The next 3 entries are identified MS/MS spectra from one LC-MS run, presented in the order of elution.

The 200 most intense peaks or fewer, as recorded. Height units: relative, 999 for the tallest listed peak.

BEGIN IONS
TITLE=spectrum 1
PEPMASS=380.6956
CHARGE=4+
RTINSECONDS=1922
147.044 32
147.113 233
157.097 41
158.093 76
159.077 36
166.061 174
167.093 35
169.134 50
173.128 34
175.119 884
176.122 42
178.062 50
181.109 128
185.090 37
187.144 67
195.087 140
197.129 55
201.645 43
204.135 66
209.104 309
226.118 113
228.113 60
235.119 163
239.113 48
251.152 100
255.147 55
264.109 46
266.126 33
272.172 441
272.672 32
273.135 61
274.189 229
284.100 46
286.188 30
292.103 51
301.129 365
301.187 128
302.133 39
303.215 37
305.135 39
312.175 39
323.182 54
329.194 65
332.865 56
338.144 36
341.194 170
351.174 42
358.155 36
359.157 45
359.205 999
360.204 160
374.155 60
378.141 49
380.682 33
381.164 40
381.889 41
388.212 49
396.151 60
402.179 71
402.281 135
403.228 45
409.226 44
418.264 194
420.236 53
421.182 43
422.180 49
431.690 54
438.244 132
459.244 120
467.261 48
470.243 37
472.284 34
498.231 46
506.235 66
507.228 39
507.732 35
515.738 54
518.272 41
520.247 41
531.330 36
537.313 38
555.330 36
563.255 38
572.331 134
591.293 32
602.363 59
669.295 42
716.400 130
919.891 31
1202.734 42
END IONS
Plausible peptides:
* EEHKPQQNGISPR (confidence 90%)
Modified residues: none; Monoisotopic mass: 1518.7539 Da; Bonds covered: 5 of 12; Protein: Ubiquitin carboxyl-terminal hydrolase 13 (USP13, Q92995); Protein's organism: Homo sapiens; Precursor neutral mass: 1518.753 Da; Order not fixed by the main ion series: E1-H3, K4-G9
Annotation: 175.119 y1 | 272.172 y2 | 359.205 y3 | 472.284 y4 | 396.151 b3 | 158.093 y1-NH3 | 255.147 y2-NH3 | 341.194 y3-H2O | 378.141 b3-H2O | 506.235 b4-H2O | 515.738 b9-H2O++ | 176.122 y1 iso1 | 360.204 y3 iso1

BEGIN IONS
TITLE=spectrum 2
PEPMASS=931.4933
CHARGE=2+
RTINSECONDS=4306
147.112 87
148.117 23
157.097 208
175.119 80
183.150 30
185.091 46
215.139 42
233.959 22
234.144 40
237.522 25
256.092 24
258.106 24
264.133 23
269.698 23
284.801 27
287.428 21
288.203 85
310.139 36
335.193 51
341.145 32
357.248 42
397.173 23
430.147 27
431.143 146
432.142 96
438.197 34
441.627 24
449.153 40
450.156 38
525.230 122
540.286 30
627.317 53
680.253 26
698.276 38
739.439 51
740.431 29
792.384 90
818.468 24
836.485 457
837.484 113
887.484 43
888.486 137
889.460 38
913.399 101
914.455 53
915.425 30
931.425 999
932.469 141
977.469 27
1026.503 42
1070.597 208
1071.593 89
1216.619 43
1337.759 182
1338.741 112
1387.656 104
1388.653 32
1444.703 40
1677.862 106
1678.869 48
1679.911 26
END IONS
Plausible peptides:
* SPPDQPAVPHPPPSTPIK (confidence 90%)
Modified residues: none; Monoisotopic mass: 1860.9734 Da; Bonds covered: 8 of 17; Protein: Alpha-adducin (ADD1, P35611); Protein's organism: Homo sapiens; Precursor neutral mass: 1860.972 Da; Order not fixed by the main ion series: S1-P2, P3-D4, P6-V8, P9-H10, P12-T15, P16-I17
Annotation: 147.112 y1 | 357.248 y3 | 739.439 y7 | 836.485 y8 | 1070.597 y10 | 1337.759 y13 | 1677.862 y16 | 185.091 b2 | 397.173 b4 | 525.230 b5 | 792.384 b8 | 1026.503 b10 | 818.468 y8-H2O | 264.133 b3-H2O | 1387.656 b14-NH3 | 157.097 a2 | 310.139 int(PPD) | 341.145 int(PDQ) | 438.197 int(PPDQ) | 148.117 y1 iso1 | 837.484 y8 iso1 | 1071.593 y10 iso1 | 1388.653 b14-NH3 iso1 | 1678.869 y16 iso1

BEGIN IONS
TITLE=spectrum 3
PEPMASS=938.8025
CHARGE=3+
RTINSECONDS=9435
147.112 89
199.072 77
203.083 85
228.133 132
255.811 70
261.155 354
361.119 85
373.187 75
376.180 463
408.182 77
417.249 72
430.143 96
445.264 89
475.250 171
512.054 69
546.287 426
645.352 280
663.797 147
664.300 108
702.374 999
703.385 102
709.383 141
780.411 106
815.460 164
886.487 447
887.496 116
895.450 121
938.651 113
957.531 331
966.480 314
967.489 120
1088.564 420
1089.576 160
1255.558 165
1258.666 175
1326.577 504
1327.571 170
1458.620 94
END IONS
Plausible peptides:
* LPGEGAALADAC[+57.0215]EAMVAVMAALGVAVDGGK (confidence 99%)
Modified residues: carbamidomethylation on C12; Monoisotopic mass: 2813.3762 Da; Bonds covered: 18 of 29; Protein: Phosphoribosylformylglycinamidine synthase (PFAS, O15067); Protein's organism: Homo sapiens; Precursor neutral mass: 2813.386 Da; Order not fixed by the main ion series: L1-L8, C12-E13, M15-V16, A17-V18
Annotation: 147.112 y1 | 261.155 y3 | 376.180 y4 | 475.250 y5 | 546.287 y6 | 645.352 y7 | 702.374 y8 | 815.460 y9 | 886.487 y10 | 957.531 y11 | 1088.564 y12 | 1258.666 y14 | 709.383 b8 | 780.411 b9 | 895.450 b10 | 966.480 b11 | 1255.558 b13 | 1326.577 b14 | 203.083 int(AM) | 228.133 int(GVA) | 373.187 int(AMVA) | 887.496 y10 iso1 | 967.489 b11 iso1 | 1089.576 y12 iso1 | 1327.571 b14 iso1

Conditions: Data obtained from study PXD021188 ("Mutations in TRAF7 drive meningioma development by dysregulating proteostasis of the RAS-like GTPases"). Sampled organism(s): Homo sapiens. The study asks how loss of the E3 ubiquitin ligase TRAF7, mutated in meningioma, rewires the proteome of primary meningeal cells. These shotgun proteome runs likely compare TRAF7 knockdown (shTRAF7) with GFP control knockdown (shGFP), in triplicate. The sample: material: primary meningeal cells; extract: tryptic digest, total proteome. Digestion of the proteins employed trypsin. Which instrument? Q Exactive HF.